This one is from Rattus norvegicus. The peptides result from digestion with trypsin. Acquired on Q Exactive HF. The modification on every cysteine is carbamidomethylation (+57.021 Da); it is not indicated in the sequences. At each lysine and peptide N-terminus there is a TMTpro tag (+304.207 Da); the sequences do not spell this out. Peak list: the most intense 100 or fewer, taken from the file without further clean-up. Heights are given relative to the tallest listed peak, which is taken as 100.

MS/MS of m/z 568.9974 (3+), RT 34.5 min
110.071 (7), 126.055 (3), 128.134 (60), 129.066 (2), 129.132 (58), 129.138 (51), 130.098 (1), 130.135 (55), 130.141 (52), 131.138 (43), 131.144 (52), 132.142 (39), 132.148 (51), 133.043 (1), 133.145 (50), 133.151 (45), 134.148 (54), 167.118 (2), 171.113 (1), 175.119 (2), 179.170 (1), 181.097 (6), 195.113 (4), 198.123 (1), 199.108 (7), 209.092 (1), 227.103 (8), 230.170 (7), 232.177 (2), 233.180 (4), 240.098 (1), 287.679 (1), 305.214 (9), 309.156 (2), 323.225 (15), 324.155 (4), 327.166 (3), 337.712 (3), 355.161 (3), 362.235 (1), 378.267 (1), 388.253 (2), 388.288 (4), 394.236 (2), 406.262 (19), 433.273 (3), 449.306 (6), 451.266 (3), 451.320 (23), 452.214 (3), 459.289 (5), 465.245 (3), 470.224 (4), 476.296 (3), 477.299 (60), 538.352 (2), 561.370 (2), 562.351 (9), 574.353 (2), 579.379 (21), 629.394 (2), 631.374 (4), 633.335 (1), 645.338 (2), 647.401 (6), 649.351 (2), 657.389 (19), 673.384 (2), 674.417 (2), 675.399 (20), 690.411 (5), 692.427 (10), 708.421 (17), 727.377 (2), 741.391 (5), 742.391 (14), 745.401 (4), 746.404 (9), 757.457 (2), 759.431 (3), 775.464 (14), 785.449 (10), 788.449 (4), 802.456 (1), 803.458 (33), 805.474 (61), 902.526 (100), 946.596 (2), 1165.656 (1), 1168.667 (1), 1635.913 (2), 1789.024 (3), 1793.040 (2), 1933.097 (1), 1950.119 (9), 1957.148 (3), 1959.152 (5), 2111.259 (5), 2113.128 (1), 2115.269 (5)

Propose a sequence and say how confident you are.
TAPTQPPEQK
Confidence in the match: near certain, 99%
Close rivals: -

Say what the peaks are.
128.134 reporter ion | 129.132 reporter ion | 129.138 reporter ion | 130.135 reporter ion | 130.141 reporter ion | 131.138 reporter ion | 131.144 reporter ion | 132.142 reporter ion | 132.148 reporter ion | 133.145 reporter ion | 133.151 reporter ion | 134.148 reporter ion | 167.118 internal PP-CO | 171.113 internal PT-CO | 181.097 internal PT-H2O | 195.113 internal PP | 199.108 internal PT | 209.092 internal PE-H2O | 227.103 internal PE | 305.214 tag ion | 309.156 internal PTQ-H2O | 324.155 internal PPE | 327.166 internal PTQ | 355.161 internal PEQ | 378.267 a_1 | 394.236 y_4-H2O++ | 406.262 b_1 | 449.306 a_2 | 451.320 y_1 | 452.214 internal QPPE | 459.289 b_2-H2O | 477.299 b_2 | 561.370 y_2-H2O | 562.351 y_2-NH3 | 574.353 b_3 | 579.379 y_2 | 647.401 a_4 | 657.389 b_4-H2O | 675.399 b_4 | 690.411 y_3-H2O | 708.421 y_3 | 775.464 a_5 | 785.449 b_5-H2O | 788.449 y_4-NH3 | 803.458 b_5 | 805.474 y_4 | 902.526 y_5

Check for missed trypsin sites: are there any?
No site was missed.

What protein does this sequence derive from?
SR-related and CTD-associated factor 4 (Scaf4, Q63627), residues 235 to 244 (shared; other genes: 1).